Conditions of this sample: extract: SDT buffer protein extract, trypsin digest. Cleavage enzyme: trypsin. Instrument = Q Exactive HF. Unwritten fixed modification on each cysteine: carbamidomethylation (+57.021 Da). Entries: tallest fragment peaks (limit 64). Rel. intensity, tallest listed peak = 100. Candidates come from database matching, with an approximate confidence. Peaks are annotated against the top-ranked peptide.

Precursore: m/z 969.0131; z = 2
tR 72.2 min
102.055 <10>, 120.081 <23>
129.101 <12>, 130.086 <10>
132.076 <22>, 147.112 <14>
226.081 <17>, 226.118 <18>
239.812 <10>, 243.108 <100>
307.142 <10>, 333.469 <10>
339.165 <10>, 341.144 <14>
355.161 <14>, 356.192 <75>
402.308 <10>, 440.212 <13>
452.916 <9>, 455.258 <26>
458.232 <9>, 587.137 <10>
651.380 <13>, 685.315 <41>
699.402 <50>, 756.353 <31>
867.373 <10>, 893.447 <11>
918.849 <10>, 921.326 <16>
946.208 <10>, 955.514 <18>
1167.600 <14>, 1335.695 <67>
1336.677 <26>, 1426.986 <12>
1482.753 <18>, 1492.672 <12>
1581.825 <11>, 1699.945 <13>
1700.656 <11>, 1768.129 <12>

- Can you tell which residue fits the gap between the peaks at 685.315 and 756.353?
  gap=71.038; residue=alanine (A); residue mass=71.037

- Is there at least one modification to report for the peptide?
  No modifications to list.

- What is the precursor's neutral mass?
  Multiplying (m/z − 1.00728) by 2 gives a neutral mass of 1936.012 Da.

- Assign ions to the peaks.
  147.112 [y1 +K]; 685.315 [y5]; 756.353 [y6 +A]; 1167.600 [y10]; 1335.695 [y12 +PA]; 1482.753 [y13 +F]; 1581.825 [y14 +V]; 243.108 [b2 +NQ]; 356.192 [b3 +I]; 455.258 [b4 +V]; 129.101 [y1-H2O]; 130.086 [y1-NH3]; 226.081 [b2-NH3]; 339.165 [b3-NH3]; 226.118 [internal-PAG]; 120.081 [imm F]

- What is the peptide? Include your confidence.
  NQIVFPAGILQAPYYDK
Chance of being right: 99%

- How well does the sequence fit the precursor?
  Taking 969.0120 as the calculated m/z, the error equals +1.1 ppm.

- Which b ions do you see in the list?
  b2, b3 and b4.